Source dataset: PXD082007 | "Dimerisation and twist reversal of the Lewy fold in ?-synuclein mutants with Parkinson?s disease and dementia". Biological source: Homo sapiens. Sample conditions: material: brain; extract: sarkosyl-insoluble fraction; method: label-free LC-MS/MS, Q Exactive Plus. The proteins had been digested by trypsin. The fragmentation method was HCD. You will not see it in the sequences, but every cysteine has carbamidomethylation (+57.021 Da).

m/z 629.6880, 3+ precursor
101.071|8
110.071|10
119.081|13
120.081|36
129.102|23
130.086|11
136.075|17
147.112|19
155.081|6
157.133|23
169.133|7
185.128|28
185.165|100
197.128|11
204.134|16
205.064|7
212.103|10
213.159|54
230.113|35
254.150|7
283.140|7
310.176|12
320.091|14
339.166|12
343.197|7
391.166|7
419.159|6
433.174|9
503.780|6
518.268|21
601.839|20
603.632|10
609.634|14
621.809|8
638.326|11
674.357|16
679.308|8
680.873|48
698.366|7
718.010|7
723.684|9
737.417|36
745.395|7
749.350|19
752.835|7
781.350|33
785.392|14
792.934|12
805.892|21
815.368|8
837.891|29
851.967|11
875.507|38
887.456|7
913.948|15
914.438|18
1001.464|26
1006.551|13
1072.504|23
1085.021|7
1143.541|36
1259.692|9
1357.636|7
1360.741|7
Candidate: LATQLTGPVMPVRNVYK, secure
Modified residues: none
Formula: C85H143N23O23S
Mass error: -1.4 ppm
Backbone bonds with an ion: 9 of 16
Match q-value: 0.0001
Source protein: Large ribosomal subunit protein eL13 (RPL13, P26373)
Species: Homo sapiens
Order taken from the database: L1-A2, T3-Q4, P8-V9, P11-V15
Explained peaks: {"101.07": "imm(Q)", "129.10": "y1-H2O", "130.09": "y1-NH3", "136.08": "imm(Y)", "147.11": "y1", "157.13": "a2", "185.13": "b2", "254.15": "internal-GPV", "310.18": "y2", "343.20": "internal-TQL", "503.78": "y8^2", "601.84": "y10^2", "680.87": "y12^2", "737.42": "y13^2", "792.93": "y14-NH3^2", "851.97": "y15^2", "875.51": "y7", "1006.55": "y8", "1259.69": "y11", "1360.74": "y12"}
Probable second peptide in the scan: IVIGM[+15.9949]DVAASEFYRDGK, charge 3, m/z 629.65; its peaks: y2 204.13, b2 213.16, y5 638.33, y6 785.39, y7 914.44, y8 1001.46, y9 1072.50, y10 1143.54, y12 1357.64